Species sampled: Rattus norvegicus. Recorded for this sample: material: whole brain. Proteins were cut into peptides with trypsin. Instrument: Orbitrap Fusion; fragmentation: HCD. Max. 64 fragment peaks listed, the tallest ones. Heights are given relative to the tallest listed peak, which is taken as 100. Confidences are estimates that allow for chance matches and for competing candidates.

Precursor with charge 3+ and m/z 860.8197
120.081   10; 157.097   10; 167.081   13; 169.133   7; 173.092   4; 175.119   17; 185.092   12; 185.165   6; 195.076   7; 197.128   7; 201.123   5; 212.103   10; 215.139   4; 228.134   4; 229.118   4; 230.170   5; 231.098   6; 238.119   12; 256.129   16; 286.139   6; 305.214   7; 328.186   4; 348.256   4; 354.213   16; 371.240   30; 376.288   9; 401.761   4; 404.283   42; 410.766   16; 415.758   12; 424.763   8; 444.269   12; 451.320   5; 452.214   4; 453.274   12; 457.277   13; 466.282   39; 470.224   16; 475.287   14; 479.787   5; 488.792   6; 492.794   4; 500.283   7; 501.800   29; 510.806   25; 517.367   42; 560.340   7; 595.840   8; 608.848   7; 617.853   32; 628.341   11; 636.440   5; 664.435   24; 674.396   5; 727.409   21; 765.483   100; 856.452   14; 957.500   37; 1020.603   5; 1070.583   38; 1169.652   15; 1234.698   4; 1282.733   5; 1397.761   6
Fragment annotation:
175.119,y1 +R
371.240,y3 +PV
500.283,y4 +E
628.341,y5 +Q
727.409,y6 +V
856.452,y7 +E
957.500,y8 +T
1070.583,y9 +I
1169.652,y10 +V
1282.733,y11 +L
1397.761,y12 +D
404.283,b1 +[TMTpro]-V
517.367,b2 +L
664.435,b3 +F
354.213,y3-NH3
1020.603,b7-CH4SO
1234.698,b9-CH4SO
376.288,a1
636.440,a3
286.139,int. AVD
328.186,int. VDL
120.081,immonium F
305.214,tag ion
Best hit: [TMTpro]-VLFM[Oxidation]TTAVDLVITEVQEPVR
Estimated probability: 90%
Not ruled out: none in contention
Elemental formula: C110[13C]7H195N25[15N]2O35S; Theoretical neutral mass: 2579.4205 Da; Precursor error: +6.5 ppm; Bond coverage: 14 of 19; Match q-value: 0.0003; Precursor neutral mass: 2579.437 Da